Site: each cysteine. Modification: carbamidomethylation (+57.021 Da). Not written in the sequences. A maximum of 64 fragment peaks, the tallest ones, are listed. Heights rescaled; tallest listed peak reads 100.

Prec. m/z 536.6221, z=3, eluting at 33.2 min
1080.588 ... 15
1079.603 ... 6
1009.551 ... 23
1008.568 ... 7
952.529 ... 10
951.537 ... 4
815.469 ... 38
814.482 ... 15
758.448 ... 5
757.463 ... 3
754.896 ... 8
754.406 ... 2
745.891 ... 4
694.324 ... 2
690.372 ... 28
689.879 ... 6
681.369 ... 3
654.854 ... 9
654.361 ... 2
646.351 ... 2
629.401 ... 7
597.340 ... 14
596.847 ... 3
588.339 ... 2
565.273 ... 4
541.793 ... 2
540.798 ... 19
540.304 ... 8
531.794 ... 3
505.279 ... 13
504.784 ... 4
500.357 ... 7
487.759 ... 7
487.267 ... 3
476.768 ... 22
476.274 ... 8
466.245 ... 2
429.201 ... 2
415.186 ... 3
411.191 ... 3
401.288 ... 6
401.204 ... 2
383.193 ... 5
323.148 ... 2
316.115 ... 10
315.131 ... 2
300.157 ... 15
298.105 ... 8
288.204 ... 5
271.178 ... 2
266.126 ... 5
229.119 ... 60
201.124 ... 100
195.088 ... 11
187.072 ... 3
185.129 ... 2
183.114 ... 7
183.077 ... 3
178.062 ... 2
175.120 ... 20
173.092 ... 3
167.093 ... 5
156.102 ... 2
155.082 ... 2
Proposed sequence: VEADIAGHGQ[+0.9840]EVLIR
Confidence in the match: 98%
PTMs: deamidation on Q10; Share of listed intensity explained: 80%; Bonds covered: 14 of 14; Protein's organism: Equus caballus
Labelled peaks:
167.093 → GH-CO internal
175.120 → y1
185.129 → IA internal
187.072 → AD internal
195.088 → GH internal
201.124 → a2
229.119 → b2
266.126 → AGH internal
271.178 → y2-NH3
288.204 → y2
298.105 → EAD-H2O internal
300.157 → b3
316.115 → EAD internal
323.148 → AGHG internal
401.288 → y3
415.186 → b4
429.201 → EADI internal
476.768 → y8^2+
500.357 → y4
505.279 → y9^2+
531.794 → y10-H2O^2+
540.798 → y10^2+
588.339 → y11-H2O^2+
597.340 → y11^2+
629.401 → y5
654.854 → y12^2+
681.369 → y13-H2O^2+
690.372 → y13^2+
745.891 → y14-H2O^2+
754.896 → y14^2+
758.448 → y6
815.469 → y7
952.529 → y8
1009.551 → y9
1080.588 → y10

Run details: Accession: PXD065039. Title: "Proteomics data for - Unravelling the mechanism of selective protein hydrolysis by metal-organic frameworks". Organism(s): Bos taurus. The sample: material: purified myoglobin; treatment: UiO-66 hydrolysis. The protease here was trypsin. For these measurements the instrument was Q Exactive HF.